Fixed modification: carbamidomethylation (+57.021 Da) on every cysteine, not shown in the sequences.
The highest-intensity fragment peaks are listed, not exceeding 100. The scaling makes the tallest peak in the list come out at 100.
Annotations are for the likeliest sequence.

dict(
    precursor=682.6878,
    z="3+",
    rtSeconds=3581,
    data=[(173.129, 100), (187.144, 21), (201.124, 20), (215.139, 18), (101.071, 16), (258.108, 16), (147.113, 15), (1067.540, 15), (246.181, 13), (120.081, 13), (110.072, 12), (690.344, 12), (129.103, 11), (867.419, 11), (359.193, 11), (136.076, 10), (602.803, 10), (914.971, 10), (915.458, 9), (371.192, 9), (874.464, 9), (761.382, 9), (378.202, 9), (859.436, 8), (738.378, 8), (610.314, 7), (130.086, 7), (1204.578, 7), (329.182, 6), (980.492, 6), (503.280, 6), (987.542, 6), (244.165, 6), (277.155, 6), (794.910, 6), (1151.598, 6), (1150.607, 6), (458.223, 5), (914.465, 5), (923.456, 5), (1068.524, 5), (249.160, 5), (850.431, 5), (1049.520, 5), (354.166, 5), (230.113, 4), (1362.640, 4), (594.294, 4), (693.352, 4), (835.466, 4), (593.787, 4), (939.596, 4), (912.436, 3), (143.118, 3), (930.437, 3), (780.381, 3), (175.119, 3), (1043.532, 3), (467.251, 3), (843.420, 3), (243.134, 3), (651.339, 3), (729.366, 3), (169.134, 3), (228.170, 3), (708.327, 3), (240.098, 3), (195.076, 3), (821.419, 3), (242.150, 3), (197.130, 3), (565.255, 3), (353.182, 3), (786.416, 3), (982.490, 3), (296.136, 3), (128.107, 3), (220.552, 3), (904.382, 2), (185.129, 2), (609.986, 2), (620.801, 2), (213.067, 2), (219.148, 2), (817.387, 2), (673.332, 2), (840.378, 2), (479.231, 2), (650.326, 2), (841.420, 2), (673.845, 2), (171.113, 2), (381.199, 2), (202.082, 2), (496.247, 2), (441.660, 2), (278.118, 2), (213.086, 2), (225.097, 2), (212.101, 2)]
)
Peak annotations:
y1: 147.113
y2: 246.181
y5: 503.280
y6: 693.352
y7: 780.381
y8: 867.419
y9: 980.492
y10: 1067.540
y11: 1204.578
y11++: 602.803
y13: 1362.640
y14++: 738.378
y15++: 794.910
y16++: 859.436
y17++: 923.456
b2: 201.124
b3: 329.182
b4: 458.223
y1-H2O: 129.103
y1-NH3: 130.086
y2-H2O: 228.170
y11-H2O++: 593.787
y11-NH3++: 594.294
y13-NH3++: 673.332
y14-H2O++: 729.366
y15-NH3++: 786.416
y16-H2O++: 850.431
y17-H2O++: 914.465
y17-NH3++: 914.971
b10-NH3: 1049.520
a2: 173.129
internal EL-CO: 215.139
internal HS: 225.097
internal QE-CO: 230.113
internal QE-H2O: 240.098
internal LQ: 242.150
internal EL: 243.134
internal QE: 258.108
internal SAH: 296.136
internal LQE-H2O: 353.182
internal LQE: 371.192
imm Q: 101.071
imm H: 110.072
Call: SLQELLSAHSLSSW(+3.99)GAEVK
Reliability: 90%
Mods: oxidation to kynurenine on W14; Molecular formula: C89H144N24O31; Theoretical neutral mass: 2045.0429 Da; Error: -0.7 ppm; Matched intensity: 61%; Bond coverage: 14 of 18; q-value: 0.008; Source protein: Poly [ADP-ribose] polymerase (Parp1, Q921K2); Taxon: Mus musculus

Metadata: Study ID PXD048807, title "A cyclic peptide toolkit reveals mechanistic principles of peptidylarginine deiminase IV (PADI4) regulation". The sample was taken from Mus musculus. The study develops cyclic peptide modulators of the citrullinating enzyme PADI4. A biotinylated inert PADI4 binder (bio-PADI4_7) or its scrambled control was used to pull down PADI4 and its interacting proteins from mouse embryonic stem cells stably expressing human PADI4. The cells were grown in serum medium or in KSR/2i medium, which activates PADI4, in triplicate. Conditions of this sample: strain: E14 mouse embryonic stem cells; material: cell lysate; genotype: stable expression of human PADI4; extract: cyclic peptide pull-down. Proteins were proteolysed with trypsin. Spectra were acquired by HCD fragmentation; the instrument was Q Exactive.